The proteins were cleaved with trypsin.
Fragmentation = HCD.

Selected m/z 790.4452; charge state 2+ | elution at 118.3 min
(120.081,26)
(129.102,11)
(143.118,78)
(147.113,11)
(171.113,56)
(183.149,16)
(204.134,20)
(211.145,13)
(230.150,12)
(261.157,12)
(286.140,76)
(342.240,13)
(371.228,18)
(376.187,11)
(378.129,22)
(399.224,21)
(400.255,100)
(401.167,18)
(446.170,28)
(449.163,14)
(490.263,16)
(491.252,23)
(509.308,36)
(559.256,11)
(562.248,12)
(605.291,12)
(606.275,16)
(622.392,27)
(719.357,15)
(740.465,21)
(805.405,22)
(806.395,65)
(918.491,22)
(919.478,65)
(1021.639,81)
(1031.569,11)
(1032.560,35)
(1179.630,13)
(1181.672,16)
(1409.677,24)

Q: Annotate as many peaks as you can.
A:
y1+ +K	147.113
y2+ +G	204.134
y4+ +PV	400.255
y8+	740.465
y11+ +PAL	1021.639
y12+ +C(cam)	1181.672
b2+ +GL	171.113
b3+ +D	286.140
b4+ +L	399.224
b5+ +C(cam)	559.256
y1-H2O+	129.102
a2+	143.118
a4+	371.228
IP-CO internal	183.149
IP internal	211.145
PALGVA internal	509.308

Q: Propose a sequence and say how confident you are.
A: GLDLC(cam)PALGVAIPVGK [0.99]

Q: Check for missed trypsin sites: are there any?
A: Missed cleavages: none.